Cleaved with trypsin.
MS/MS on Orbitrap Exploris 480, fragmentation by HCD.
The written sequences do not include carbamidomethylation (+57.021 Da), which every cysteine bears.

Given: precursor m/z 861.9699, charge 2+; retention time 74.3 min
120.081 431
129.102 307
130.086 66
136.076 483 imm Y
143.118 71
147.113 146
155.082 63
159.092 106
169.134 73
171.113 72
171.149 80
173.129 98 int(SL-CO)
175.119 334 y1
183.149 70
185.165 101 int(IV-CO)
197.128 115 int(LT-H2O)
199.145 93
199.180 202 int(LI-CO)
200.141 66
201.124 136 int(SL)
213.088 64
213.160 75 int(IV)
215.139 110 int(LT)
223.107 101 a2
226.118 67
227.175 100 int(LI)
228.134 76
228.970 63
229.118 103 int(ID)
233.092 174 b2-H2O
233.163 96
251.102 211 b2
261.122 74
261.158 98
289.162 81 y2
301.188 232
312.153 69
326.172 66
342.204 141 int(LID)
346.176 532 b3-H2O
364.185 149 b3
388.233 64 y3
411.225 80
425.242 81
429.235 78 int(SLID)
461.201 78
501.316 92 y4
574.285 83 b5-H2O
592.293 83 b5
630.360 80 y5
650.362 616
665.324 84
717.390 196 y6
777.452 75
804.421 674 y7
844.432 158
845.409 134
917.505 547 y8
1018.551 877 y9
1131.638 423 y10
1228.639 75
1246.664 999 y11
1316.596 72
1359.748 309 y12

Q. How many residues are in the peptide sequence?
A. A total of 15 residues.

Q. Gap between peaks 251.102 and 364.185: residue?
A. The match is leucine or isoleucine (L/I): gap 113.083, residue mass 113.084.

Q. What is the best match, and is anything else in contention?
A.
1. YSLIDLTISSEIVNR, 99%

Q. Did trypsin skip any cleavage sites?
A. There are none.

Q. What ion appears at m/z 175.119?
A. Ion: y1. m/z: 175.119. Corresponds to the last residue (R), charge 1+.

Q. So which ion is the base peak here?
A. That's y11 at m/z 1246.664, in other words the last 11 residues (DLTISSEIVNR), charge 1+.

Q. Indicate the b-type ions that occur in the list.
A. b2, b3 and b5.